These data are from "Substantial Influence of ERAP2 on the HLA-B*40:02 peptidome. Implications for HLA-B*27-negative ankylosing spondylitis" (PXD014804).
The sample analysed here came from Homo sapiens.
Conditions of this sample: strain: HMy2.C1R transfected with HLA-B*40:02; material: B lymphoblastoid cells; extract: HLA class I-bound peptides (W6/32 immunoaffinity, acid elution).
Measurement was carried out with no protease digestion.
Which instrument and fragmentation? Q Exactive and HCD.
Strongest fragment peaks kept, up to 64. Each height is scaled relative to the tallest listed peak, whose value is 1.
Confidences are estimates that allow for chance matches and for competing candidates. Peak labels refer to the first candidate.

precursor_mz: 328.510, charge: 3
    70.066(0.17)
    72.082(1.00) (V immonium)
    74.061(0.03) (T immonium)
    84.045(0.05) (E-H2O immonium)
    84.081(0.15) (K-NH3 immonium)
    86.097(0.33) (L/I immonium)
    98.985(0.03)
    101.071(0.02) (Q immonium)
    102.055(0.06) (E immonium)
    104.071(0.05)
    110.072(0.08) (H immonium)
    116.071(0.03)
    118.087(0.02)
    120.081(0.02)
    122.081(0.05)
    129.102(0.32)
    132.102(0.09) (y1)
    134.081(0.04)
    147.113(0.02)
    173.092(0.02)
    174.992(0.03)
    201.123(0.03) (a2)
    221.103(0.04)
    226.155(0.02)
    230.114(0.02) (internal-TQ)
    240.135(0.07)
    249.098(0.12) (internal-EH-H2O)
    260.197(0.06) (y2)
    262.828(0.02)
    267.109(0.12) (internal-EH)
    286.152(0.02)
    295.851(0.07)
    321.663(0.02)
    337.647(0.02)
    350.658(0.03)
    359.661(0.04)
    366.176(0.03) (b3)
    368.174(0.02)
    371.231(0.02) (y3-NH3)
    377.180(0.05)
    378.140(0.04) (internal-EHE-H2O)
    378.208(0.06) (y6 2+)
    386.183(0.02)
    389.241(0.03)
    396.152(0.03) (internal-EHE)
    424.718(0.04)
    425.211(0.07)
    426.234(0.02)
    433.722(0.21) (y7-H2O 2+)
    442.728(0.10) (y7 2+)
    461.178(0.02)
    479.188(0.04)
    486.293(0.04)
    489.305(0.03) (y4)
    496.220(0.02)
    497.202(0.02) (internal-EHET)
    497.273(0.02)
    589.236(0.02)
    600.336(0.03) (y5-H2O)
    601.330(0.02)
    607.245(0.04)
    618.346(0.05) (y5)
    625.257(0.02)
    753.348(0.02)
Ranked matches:
* VEHETQKL: 0.99
Modified residues: none
Elemental formula: C42H70N12O15
Theoretical neutral mass: 982.5084 Da
Matched intensity: 63%
Bonds covered: 6 of 7
Observed mass: 982.508 Da